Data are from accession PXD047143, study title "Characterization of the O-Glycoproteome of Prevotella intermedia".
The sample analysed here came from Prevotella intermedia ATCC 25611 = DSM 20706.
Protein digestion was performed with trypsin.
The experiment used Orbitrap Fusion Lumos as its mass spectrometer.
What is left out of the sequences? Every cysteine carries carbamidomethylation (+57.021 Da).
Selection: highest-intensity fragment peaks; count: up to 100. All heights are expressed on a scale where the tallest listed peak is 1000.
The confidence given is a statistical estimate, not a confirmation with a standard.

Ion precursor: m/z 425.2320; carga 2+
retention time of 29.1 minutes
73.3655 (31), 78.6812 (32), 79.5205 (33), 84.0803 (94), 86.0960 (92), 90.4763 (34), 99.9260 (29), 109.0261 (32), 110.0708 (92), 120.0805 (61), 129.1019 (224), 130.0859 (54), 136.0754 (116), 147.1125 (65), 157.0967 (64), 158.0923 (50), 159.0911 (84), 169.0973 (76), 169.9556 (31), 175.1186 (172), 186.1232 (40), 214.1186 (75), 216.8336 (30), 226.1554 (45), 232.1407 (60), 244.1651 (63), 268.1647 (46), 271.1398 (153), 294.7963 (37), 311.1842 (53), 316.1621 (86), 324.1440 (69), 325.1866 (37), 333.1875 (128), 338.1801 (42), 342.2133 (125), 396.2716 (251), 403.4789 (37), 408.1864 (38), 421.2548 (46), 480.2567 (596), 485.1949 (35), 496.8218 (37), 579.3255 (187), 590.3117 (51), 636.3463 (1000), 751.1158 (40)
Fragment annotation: [(636.3463, "y6"), (480.2567, "y4"), (129.1019, "int(GV-CO)"), (579.3255, "y5"), (175.1186, "y1"), (271.1398, "b4"), (333.1875, "y3"), (316.1621, "y3-NH3"), (214.1186, "b3"), (157.0967, "int(GV)"), (120.0805, "immonium F"), (232.1407, "y2"), (158.0923, "y1-NH3"), (186.1232, "a3")]
Match: GGVGVFTGR
Conf.: confident
Competing matches: n/a
Modified residues: none
Elemental formula: C37H60N12O11
Calculated monoisotopic mass: 848.4505 Da
Precursor mass error: -1.2 ppm
Share of listed intensity explained: 59%
Order not fixed by the main ion series: G1-V3